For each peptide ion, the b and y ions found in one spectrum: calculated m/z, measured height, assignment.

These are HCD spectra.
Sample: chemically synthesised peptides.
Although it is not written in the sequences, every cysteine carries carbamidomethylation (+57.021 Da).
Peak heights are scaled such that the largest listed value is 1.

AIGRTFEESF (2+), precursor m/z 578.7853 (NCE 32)
166.086 <1.00> "y(1)"
185.128 <0.10> "b(2)"
253.118 <0.65> "y(2)"
388.208 <0.05> "b(7)²⁺"
398.251 <0.07> "b(4)"
452.730 <0.03> "b(8)²⁺"
496.246 <0.02> "b(9)²⁺"
499.299 <0.06> "b(5)"
646.367 <0.11> "b(6)"
775.410 <0.60> "b(7)"
904.452 <0.99> "b(8)"
972.442 <0.59> "y(8)"
991.484 <0.41> "b(9)"
1085.526 <0.03> "y(9)"

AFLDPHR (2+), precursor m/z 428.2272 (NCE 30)
175.119 <0.11> "y(1)"
219.113 <0.21> "b(2)"
262.632 <0.02> "y(4)²⁺"
312.178 <0.03> "y(2)"
319.174 <0.02> "y(5)²⁺"
332.197 <0.01> "b(3)"
392.709 <0.04> "y(6)²⁺"
409.231 <1.00> "y(3)"
524.258 <0.19> "y(4)"
637.342 <0.32> "y(5)"
784.410 <0.03> "y(6)"

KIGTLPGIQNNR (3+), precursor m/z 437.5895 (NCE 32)
175.119 <0.10> "y(1)"
242.186 <0.02> "b(2)"
266.135 <0.01> "y(4)²⁺"
289.162 <0.06> "y(2)"
334.211 <0.01> "b(7)²⁺"
399.714 <0.26> "y(7)²⁺"
400.255 <0.05> "b(4)"
403.205 <0.36> "y(3)"
513.340 <0.33> "b(5)"
531.263 <1.00> "y(4)"
644.347 <0.13> "y(5)"
667.414 <0.50> "b(7)"
701.369 <0.46> "y(6)"
780.498 <0.05> "b(8)"
798.422 <0.12> "y(7)"

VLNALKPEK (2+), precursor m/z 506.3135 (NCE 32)
147.113 <0.11> "y(1)"
213.160 <0.43> "b(2)"
276.155 <0.03> "y(2)"
327.203 <0.14> "b(3)"
343.216 <0.03> "y(6)²⁺"
373.208 <0.50> "y(3)"
398.240 <0.11> "b(4)"
400.237 <0.31> "y(7)²⁺"
456.779 <0.38> "y(8)²⁺"
501.303 <0.19> "y(4)"
511.324 <0.03> "b(5)"
614.387 <0.21> "y(5)"
685.424 <0.28> "y(6)"
799.467 <1.00> "y(7)"
865.514 <0.03> "b(8)"
912.551 <0.14> "y(8)"

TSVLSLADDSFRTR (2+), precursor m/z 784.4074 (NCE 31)
175.119 <0.33> "y(1)"
189.087 <0.27> "b(2)"
276.167 <0.21> "y(2)"
288.155 <0.55> "b(3)"
401.239 <0.20> "b(4)"
448.715 <0.04> "y(7)²⁺"
488.271 <0.15> "b(5)"
540.775 <0.12> "y(9)²⁺"
579.336 <0.04> "y(4)"
584.291 <0.27> "y(10)²⁺"
601.356 <0.04> "b(6)"
640.833 <0.42> "y(11)²⁺"
666.368 <1.00> "y(5)"
672.393 <0.05> "b(7)"
690.367 <0.26> "y(12)²⁺"
733.884 <0.20> "y(13)²⁺"
781.395 <0.89> "y(6)"
787.420 <0.11> "b(8)"
896.422 <0.14> "y(7)"
902.447 <0.13> "b(9)"
967.459 <0.28> "y(8)"
1080.543 <0.15> "y(9)"
1167.575 <0.26> "y(10)"
1280.659 <0.10> "y(11)"
1292.648 <0.12> "b(12)"
1393.696 <0.10> "b(13)"

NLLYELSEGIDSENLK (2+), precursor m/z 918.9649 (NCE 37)
147.113 <0.11> "y(1)"
228.134 <1.00> "b(2)"
260.197 <0.11> "y(2)"
341.218 <1.00> "b(3)"
374.240 <0.31> "y(3)"
503.282 <0.11> "y(4)"
504.282 <0.05> "b(4)"
590.314 <0.45> "y(5)"
633.324 <0.08> "b(5)"
705.341 <0.30> "y(6)"
746.408 <0.01> "b(6)"
818.425 <0.06> "y(7)"
875.447 <0.34> "y(8)"
1004.490 <0.13> "y(9)"
1091.521 <0.33> "y(10)"
1204.606 <0.16> "y(11)"
1333.648 <0.08> "y(12)"
1334.647 <0.04> "b(12)"
1496.712 <0.10> "y(13)"
1609.796 <0.03> "y(14)"

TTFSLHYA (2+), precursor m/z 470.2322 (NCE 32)
203.103 <0.64> "b(2)"
253.118 <0.23> "y(2)"
369.184 <0.05> "y(6)²⁺"
390.177 <1.00> "y(3)"
503.261 <0.19> "y(4)"
590.293 <0.59> "y(5)"
687.346 <0.02> "b(6)"
737.362 <0.79> "y(6)"
838.409 <0.12> "y(7)"

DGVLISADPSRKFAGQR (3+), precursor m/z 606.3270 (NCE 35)
173.056 <0.07> "b(2)"
175.119 <0.13> "y(1)"
272.124 <0.48> "b(3)"
385.208 <0.12> "b(4)"
431.236 <0.02> "y(4)"
523.796 <1.00> "y(9)²⁺"
578.305 <0.02> "y(5)"
581.310 <0.04> "y(10)²⁺"
616.828 <0.07> "y(11)²⁺"
660.344 <0.59> "y(12)²⁺"
706.399 <0.02> "y(6)"
716.886 <0.43> "y(13)²⁺"
773.428 <0.35> "y(14)²⁺"

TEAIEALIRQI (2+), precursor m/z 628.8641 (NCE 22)
132.102 <0.03> "y(1)"
231.098 <0.54> "b(2)"
260.160 <0.36> "y(2)"
302.135 <0.70> "b(3)"
415.219 <0.43> "b(4)"
416.262 <0.65> "y(3)"
499.287 <0.25> "b(9)²⁺"
513.819 <0.06> "y(9)²⁺"
529.346 <0.54> "y(4)"
544.261 <0.23> "b(5)"
563.317 <0.54> "b(10)²⁺"
615.298 <0.23> "b(6)"
642.430 <0.42> "y(5)"
713.467 <0.50> "y(6)"
728.383 <0.31> "b(7)"
841.467 <0.21> "b(8)"
842.509 <1.00> "y(7)"
955.594 <0.28> "y(8)"
997.568 <0.55> "b(9)"
1026.631 <0.49> "y(9)"
1125.626 <0.08> "b(10)"